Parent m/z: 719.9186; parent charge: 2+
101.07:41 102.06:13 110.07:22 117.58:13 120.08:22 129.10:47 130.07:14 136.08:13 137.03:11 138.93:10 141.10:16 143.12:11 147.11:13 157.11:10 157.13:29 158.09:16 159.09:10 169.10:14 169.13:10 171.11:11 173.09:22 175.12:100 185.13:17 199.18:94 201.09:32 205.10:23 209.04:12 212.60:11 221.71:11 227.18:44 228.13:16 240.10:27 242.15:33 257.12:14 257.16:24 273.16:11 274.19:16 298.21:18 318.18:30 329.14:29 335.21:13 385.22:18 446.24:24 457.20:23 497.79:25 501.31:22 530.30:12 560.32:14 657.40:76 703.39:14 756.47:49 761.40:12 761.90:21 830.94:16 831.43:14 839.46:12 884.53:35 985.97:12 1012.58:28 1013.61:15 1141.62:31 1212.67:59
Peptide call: LIAEQQVGVNIVR
Confidence in the match: fair, 75%
Peak labels: 175.12 = y1 +R; 274.19 = y2 +V; 501.31 = y4 +NI; 657.40 = y6 +GV; 756.47 = y7 +V; 884.53 = y8 +Q; 1012.58 = y9 +Q; 1141.62 = y10 +E; 1212.67 = y11 +A; 227.18 = b2 +LI; 298.21 = b3 +A; 839.46 = b8; 157.11 = y1-H2O; 158.09 = y1-NH3; 257.16 = y2-NH3; 199.18 = a2; 157.13 = int(IA-CO); 173.09 = int(AE-CO); 185.13 = int(IA); 201.09 = int(AE); 228.13 = int(QV); 257.12 = int(QQ); 329.14 = int(AEQ); 457.20 = int(AEQQ); 101.07 = immonium Q; 102.06 = immonium E

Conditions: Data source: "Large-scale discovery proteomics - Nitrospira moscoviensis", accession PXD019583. Sample from Nitrospira moscoviensis. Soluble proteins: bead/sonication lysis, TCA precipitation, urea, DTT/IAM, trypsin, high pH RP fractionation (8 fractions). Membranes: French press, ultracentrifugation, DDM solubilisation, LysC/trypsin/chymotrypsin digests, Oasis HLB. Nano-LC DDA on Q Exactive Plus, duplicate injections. Sample details: run type: fraction series; strain: M-1; genome: NZ_CP011801.1; material: cells; medium: NOB mineral salts medium with nitrite; setting: membrane bioreactor, steady state; extract: soluble protein fraction, high pH reversed-phase fractionated; fraction: high pH fraction 6. Cleaved with trypsin.